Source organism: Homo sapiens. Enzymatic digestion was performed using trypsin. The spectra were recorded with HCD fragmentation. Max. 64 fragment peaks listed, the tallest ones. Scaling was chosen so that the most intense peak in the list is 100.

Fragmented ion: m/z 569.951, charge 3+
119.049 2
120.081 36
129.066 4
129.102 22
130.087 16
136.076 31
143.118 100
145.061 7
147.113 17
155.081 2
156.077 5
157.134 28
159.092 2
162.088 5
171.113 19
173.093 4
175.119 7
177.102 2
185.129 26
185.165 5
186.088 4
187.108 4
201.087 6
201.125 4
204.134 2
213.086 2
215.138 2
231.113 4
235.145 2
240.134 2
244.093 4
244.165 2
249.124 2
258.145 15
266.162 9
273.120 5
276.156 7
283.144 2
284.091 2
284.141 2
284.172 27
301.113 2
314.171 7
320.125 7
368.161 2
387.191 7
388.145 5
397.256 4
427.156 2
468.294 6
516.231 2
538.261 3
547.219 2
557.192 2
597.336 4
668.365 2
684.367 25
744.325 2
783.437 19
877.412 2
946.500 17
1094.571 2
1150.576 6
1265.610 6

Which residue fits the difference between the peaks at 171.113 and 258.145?
For a gap of 87.032, the match is serine (S), with residue mass 87.032.

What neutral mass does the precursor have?
Take the m/z, subtract 1.00728, multiply what remains by 3, and you get 1706.831 Da.

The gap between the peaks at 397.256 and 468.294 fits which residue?
Taking the difference yields 71.038, in agreement with alanine (A), residue mass 71.037.

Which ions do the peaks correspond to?
| m/z | ion |
|---|---|
| 147.113 | y1 |
| 284.172 | y2 |
| 397.256 | y3 |
| 468.294 | y4 |
| 597.336 | y5 |
| 684.367 | y6 |
| 783.437 | y7 |
| 946.500 | y8 |
| 1265.610 | y11 |
| 171.113 | b2 |
| 258.145 | b3 |
| 129.102 | y1-H2O |
| 130.087 | y1-NH3 |
| 266.162 | y2-H2O |
| 240.134 | b3-H2O |
| 744.325 | b8-H2O |
| 143.118 | a2 |
| 145.061 | int SG |
| 157.134 | int AI-CO |
| 173.093 | int EA-CO |
| 185.129 | int AI |
| 186.088 | int GQ |
| 187.108 | int VS |
| 201.087 | int EA |
| 201.125 | int IS |
| 244.093 | int QD |
| 273.120 | int SGQ |
| 301.113 | int GQD |
| 314.171 | int EAI |
| 320.125 | int DGF |
| 368.161 | int GFY |
| 387.191 | int VSEA |
| 388.145 | int SGQD |
| 120.081 | immonium F |
| 136.076 | immonium Y |

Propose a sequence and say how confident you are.
GISGQDGFYVSEAIHK
ID confidence: 0.99
Also possible: nothing close

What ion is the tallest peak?
The signal at m/z 143.118 corresponds to a2, namely the first 2 residues (GI), charge 1+, minus CO.